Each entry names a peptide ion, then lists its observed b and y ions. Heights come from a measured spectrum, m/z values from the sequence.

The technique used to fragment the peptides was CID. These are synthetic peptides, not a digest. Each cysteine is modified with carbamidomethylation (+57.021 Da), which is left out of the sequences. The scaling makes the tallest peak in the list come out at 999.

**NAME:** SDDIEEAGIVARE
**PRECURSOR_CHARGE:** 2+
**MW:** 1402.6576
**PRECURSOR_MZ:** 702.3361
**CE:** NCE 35
mz & RA & Annotation \\
474.267 & 999 & y4+ \\
628.810 & 959 & b12++ \\
644.373 & 709 & y6+ \\
930.405 & 709 & b9+ \\
973.495 & 460 & y9+ \\
375.199 & 410 & y3+ \\
844.452 & 400 & y8+ \\
1029.474 & 400 & b10+ \\
760.300 & 360 & b7+ \\
715.410 & 330 & y7+ \\
587.351 & 230 & y5+ \\
1100.511 & 220 & b11+ \\
689.262 & 210 & b6+ \\
817.321 & 200 & b8+ \\
304.162 & 180 & y2+ \\
560.220 & 160 & b5+ \\
318.093 & 130 & b3+ \\
431.177 & 120 & b4+ \\
1086.579 & 90 & y10+ \\
658.820 & 70 & y12++ \\
1256.612 & 70 & b12+ \\
543.793 & 60 & y10++ \\
601.307 & 50 & y11++ \\
358.208 & 30 & y7++ \\
487.251 & 30 & y9++ \\
1201.606 & 30 & y11+ \\

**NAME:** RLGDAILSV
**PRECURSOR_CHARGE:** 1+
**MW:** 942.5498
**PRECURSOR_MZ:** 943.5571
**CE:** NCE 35
mz & RA & Annotation \\
442.241 & 999 & b4+ \\
826.478 & 180 & b8+ \\
739.446 & 100 & b7+ \\
513.278 & 50 & b5+ \\
626.362 & 50 & b6+ \\
327.214 & 20 & b3+ \\

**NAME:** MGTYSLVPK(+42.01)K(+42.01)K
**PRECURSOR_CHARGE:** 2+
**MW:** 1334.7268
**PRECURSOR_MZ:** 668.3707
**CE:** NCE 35
mz & RA & Annotation \\
584.377 & 999 & y4+ \\
683.445 & 270 & y5+ \\
752.365 & 270 & b7+ \\
883.561 & 150 & y7+ \\
796.529 & 100 & y6+ \\
653.296 & 70 & b6+ \\
1046.625 & 40 & y8+ \\
1189.629 & 30 & b10+ \\
453.180 & 20 & b4+ \\
487.324 & 20 & y3+ \\
523.816 & 20 & y8++ \\
540.212 & 20 & b5+ \\
602.850 & 20 & y10++ \\
290.117 & 10 & b3+ \\
317.218 & 10 & y2+ \\
574.340 & 10 & y9++ \\
1019.523 & 10 & b9+ \\

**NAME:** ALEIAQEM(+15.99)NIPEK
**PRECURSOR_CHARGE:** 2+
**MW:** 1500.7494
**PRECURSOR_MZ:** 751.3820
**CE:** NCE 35
mz & RA & Annotation \\
1129.556 & 999 & b10+ \\
373.208 & 859 & y3+ \\
374.189 & 120 & y6++ \\
1075.509 & 110 & y9+ \\
1004.472 & 100 & y8+ \\
876.413 & 60 & y7+ \\
1016.472 & 40 & b9+ \\
314.171 & 30 & b3+ \\
427.255 & 30 & b4+ \\
486.292 & 30 & y4+ \\
498.292 & 30 & b5+ \\
594.800 & 30 & y10++ \\
600.335 & 30 & y5+ \\
626.351 & 30 & b6+ \\
1188.593 & 30 & y10+ \\
1355.651 & 30 & b12+ \\
659.321 & 20 & y11++ \\
902.429 & 20 & b8+ \\
276.155 & 10 & y2+ \\
1226.609 & 10 & b11+ \\

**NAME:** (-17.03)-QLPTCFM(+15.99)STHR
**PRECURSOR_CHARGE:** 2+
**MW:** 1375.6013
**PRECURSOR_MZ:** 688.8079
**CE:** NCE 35
mz & RA & Annotation \\
576.750 & 999 & y9++ \\
647.293 & 320 & y5+ \\
794.361 & 270 & y6+ \\
500.258 & 260 & y4+ \\
477.700 & 160 & y7++ \\
583.254 & 130 & b5+ \\
954.392 & 120 & y7+ \\
730.323 & 110 & b6+ \\
413.226 & 90 & y3+ \\
312.178 & 80 & y2+ \\
423.224 & 60 & b4+ \\
1202.497 & 60 & b10+ \\
1055.440 & 50 & y8+ \\
528.224 & 40 & y8++ \\
877.358 & 30 & b7+ \\
633.292 & 20 & y10++ \\
322.176 & 10 & b3+ \\
1065.438 & 10 & b9+ \\

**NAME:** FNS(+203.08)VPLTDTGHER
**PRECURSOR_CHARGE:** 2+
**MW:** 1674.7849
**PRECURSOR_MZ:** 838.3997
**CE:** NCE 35
mz & RA & Annotation \\
1025.501 & 999 & y9+ \\
599.290 & 90 & y5+ \\
815.364 & 60 & y7+ \\
513.254 & 50 & y9++ \\
714.317 & 50 & y6+ \\
1124.569 & 40 & y10+ \\
262.119 & 30 & b2+ \\
562.788 & 30 & y10++ \\
651.298 & 30 & b4+ \\
707.844 & 20 & y11++ \\
498.242 & 10 & y4+ \\
552.230 & 10 & b3+ \\
928.448 & 10 & y8+ \\
1077.510 & 10 & b8+ \\